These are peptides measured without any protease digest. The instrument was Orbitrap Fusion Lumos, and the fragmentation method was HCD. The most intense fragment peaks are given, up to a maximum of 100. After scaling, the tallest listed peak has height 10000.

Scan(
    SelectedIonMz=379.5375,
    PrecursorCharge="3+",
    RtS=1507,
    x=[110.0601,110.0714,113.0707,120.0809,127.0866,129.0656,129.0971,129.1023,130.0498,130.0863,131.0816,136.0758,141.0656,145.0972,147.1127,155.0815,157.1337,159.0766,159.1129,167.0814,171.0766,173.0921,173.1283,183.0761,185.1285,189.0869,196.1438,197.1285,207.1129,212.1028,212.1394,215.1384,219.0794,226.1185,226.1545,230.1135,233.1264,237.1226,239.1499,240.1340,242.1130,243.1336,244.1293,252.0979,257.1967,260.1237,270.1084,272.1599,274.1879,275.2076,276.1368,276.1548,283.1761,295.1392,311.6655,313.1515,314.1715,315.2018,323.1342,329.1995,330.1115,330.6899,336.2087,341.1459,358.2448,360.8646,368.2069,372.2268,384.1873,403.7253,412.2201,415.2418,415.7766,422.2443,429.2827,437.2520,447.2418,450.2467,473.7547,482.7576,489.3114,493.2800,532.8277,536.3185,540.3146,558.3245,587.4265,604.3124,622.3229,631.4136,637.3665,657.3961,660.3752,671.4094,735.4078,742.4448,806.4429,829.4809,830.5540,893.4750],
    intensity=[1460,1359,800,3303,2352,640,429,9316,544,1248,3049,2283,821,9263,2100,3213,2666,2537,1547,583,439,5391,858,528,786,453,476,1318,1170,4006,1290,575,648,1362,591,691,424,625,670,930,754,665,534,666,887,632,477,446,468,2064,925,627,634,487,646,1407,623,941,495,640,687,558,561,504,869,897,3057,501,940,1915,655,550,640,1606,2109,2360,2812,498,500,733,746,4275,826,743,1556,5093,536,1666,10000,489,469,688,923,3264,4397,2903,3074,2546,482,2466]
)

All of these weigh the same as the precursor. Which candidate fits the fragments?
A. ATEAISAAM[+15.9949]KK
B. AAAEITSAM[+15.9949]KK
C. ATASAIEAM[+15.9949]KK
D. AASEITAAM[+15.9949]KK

Best fit: C
Compare the matched b and y ions: 6 for A, 4 for B, 15 for C and 5 for D.

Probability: 0.99
What each peak is:
622.3229 → y5
129.1023 → y1-18
145.0972 → a2
173.0921 → b2
558.3245 → y5-64
735.4078 → y6
493.2800 → y4
212.1028 → internal-ASA-18
671.4094 → y6-64
155.0815 → b2-18
806.4429 → y7
368.2069 → y6^2
131.0816 → internal-AS-28
742.4448 → y7-64
447.2418 → y8^2
157.1337 → internal-AI-28
829.4809 → y8-64
159.0766 → internal-AS
893.4750 → y8
429.2827 → y4-64
147.1127 → y1
275.2076 → y2
403.7253 → y7^2
604.3124 → y5-18
422.2443 → y3
313.1515 → b4-18
226.1185 → b3-18
130.0863 → y1-17
384.1873 → b5-18
276.1368 → internal-M[+15.9949]K
257.1967 → y2-18
358.2448 → y3-64
141.0656 → internal-AS-18
185.1285 → internal-AI
242.1130 → internal-TAS-18
482.7576 → y9^2
230.1135 → internal-ASA
243.1336 → internal-IE
219.0794 → internal-AM[+15.9949]
311.6655 → y5^2
260.1237 → internal-TAS
314.1715 → internal-AIE
215.1384 → internal-IE-28
336.2087 → y6-64^2
415.2418 → y8-64^2
244.1293 → b3
473.7547 → y9-18^2
272.1599 → internal-SAI